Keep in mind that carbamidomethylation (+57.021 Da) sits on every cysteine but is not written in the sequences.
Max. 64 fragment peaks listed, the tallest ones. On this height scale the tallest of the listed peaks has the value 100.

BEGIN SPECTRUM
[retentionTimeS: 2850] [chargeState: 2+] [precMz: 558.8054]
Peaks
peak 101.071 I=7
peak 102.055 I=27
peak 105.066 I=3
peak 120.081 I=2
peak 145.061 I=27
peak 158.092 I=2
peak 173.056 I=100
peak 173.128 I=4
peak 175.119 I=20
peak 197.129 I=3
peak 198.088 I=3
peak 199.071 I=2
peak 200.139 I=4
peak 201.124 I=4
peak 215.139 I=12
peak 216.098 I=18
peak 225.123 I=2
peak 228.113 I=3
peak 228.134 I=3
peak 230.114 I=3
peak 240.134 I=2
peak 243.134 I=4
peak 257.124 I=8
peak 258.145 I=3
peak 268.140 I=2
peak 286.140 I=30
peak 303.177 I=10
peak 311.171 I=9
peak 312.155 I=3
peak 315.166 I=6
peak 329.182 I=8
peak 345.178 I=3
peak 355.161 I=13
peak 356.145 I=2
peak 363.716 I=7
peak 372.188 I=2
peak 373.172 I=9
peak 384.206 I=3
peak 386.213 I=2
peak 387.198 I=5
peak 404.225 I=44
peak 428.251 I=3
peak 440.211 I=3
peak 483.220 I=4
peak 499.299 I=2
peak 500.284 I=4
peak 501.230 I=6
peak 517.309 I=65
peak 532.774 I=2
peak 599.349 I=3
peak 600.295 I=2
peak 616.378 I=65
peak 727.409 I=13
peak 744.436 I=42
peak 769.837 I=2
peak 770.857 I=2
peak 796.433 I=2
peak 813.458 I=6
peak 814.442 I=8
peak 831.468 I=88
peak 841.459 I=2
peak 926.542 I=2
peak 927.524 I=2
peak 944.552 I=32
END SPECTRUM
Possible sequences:
- (carb)-ELSQVLTQR, 0.99
Mass error: +2.5 ppm; Measured neutral mass: 1115.596 Da
Identified fragments:
y1 +R 175.119
y2 +Q 303.177
y3 +T 404.225
y4 +L 517.309
y5 +V 616.378
y6 +Q 744.436
y7 +S 831.468
y8 +L 944.552
b1 +(carb)-E 173.056
b2 +L 286.140
b3 +S 373.172
b4 +Q 501.230
b5 +V 600.295
y1-NH3 158.092
y3-H2O 386.213
y3-NH3 387.198
y4-H2O 499.299
y4-NH3 500.284
y5-NH3 599.349
y6-NH3 727.409
y6-H2O++ 363.716
y7-H2O 813.458
y8-H2O 926.542
y8-NH3 927.524
b3-H2O 355.161
b4-H2O 483.220
a1 145.061
a2 258.145
a3 345.178
LS-CO internal 173.128
LT-H2O internal 197.129
SQ-H2O internal 198.088
QV-CO internal 200.139
LS internal 201.124
LT internal 215.139
SQ internal 216.098
QV internal 228.134
TQ internal 230.114
LSQ-H2O internal 311.171
SQV internal 315.166
LSQ internal 329.182
LSQV internal 428.251
imm. Q 101.071
imm. E 102.055

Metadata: The biological material was derived from Homo sapiens. Sample details: clinical group: histologically normal; time: adult; material: heart; extract: basic reversed-phase peptide fractionation; method: basic reversed-phase fractionation, LTQ Orbitrap Velos; fraction: 06. Peptide fragmentation: HCD.